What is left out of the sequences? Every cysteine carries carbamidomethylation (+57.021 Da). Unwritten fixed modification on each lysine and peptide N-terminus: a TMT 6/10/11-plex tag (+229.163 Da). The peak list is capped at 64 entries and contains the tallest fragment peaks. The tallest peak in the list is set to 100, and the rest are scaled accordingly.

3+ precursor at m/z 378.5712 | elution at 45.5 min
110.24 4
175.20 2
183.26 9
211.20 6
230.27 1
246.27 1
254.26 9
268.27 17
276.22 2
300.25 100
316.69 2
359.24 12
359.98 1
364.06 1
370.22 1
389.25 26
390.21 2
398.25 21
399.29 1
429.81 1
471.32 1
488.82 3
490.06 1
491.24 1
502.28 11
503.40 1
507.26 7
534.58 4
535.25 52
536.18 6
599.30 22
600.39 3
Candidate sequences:
  PAHPLLTR - 99%
PTMs: only the fixed ones; Theoretical neutral mass: 1132.6920 Da; Mass error: -0.2 ppm; Matched intensity: 84%; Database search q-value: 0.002; Source protein: Narbonolide/10-deoxymethynolide synthase PikA1 (PAPYR_8948, A0ABQ8U9J5); Neutral mass: 1132.692 Da; Order taken from the database: P1-A2, T7-R8
Ions assigned: 300.25 -> y5++, 535.25 -> b3+, 389.25 -> y3+, 599.30 -> y5+, 398.25 -> b2+, 268.27 -> b3++, 502.28 -> y4+, 507.26 -> a3+, 536.18 -> b3+ M+1, 110.24 -> Imm-H, 600.39 -> y5+ M+1, 276.22 -> y2+, 390.21 -> y3+ M+1, 316.69 -> b4++, 399.29 -> b2+ M+1, 503.40 -> y4+ M+1

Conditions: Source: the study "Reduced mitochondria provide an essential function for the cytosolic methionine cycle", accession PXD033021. Taxon: Paratrimastix pyriformis. The sample: material: cells; tmt channels: differential centrifugation subcellular fractions (LOPIT). Protease: trypsin. MS/MS on Orbitrap Fusion, fragmentation by CID. MS2 resolution: low (0.5 m/z tolerance).